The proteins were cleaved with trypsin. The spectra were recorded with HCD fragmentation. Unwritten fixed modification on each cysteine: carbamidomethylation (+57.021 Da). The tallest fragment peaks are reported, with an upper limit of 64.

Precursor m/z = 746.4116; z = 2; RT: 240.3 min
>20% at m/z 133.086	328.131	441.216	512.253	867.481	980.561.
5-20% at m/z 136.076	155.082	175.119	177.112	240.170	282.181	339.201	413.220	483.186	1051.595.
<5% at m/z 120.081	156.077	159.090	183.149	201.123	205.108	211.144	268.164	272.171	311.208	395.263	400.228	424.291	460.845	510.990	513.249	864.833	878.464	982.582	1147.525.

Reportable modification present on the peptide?
Yes, it is modified: acetylation on the N-terminus.

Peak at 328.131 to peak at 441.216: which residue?
Observed 113.085, residue mass 113.084, matched to leucine or isoleucine (L/I).

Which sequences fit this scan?
(+42.01)-MGPLALPAWLQPR [99%]

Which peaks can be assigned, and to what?
175.12 [y(1)], 272.17 [y(2)], 400.23 [y(3)], 867.48 [y(7)], 980.56 [y(8)], 1051.60 [y(9)], 328.13 [b(3)], 441.22 [b(4)], 512.25 [b(5)], 413.22 [a(4)], 155.08 [GP internal], 183.15 [PL-CO internal], 211.14 [PL internal], 268.16 [GPL internal], 282.18 [PLA internal], 339.20 [LQP internal], 395.26 [PLAL internal], 159.09 [Imm-W]